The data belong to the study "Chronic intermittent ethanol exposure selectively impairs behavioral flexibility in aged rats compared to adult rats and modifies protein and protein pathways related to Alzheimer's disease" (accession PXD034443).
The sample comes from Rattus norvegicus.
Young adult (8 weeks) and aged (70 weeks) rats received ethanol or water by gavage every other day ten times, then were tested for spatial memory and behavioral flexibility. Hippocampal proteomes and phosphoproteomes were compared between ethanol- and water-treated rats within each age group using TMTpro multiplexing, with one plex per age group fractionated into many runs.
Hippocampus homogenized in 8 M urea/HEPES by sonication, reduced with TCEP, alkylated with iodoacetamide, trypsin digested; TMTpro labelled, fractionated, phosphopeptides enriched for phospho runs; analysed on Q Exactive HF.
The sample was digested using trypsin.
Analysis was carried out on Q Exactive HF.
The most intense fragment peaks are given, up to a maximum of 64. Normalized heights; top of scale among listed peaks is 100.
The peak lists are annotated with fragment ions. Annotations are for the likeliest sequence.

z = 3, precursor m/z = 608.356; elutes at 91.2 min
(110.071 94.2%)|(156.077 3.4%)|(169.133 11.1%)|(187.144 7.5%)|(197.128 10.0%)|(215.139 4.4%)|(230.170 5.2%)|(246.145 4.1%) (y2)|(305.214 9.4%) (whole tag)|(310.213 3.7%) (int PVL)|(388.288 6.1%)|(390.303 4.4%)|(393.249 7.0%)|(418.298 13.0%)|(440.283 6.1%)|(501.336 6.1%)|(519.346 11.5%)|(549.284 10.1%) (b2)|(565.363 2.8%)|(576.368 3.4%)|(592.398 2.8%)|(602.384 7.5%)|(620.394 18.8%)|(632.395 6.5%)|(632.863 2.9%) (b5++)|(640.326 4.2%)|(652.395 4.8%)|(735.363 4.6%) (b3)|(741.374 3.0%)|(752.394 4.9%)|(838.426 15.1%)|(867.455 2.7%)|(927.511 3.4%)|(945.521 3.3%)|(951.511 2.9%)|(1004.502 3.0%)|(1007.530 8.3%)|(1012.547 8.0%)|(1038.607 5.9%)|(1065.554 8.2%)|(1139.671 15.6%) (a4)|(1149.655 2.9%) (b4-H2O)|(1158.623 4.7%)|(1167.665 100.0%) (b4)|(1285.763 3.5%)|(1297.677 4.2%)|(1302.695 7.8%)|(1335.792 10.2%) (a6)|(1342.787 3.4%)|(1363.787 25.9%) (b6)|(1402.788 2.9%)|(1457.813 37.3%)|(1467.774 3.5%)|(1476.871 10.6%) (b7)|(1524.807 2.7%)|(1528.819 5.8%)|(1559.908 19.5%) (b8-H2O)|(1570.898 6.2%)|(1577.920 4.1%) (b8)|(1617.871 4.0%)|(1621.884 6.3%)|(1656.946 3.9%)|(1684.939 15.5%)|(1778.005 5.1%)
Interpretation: (+304.21)-EDWK(+304.21)PVLTIN [99%]
Modified residues: a TMTpro tag on the N-terminus and a TMTpro tag on K4
Chemical formula: C72[13C]14H137N15[15N]4O23
Intensity explained: 34%
Observed mass: 1822.046 Da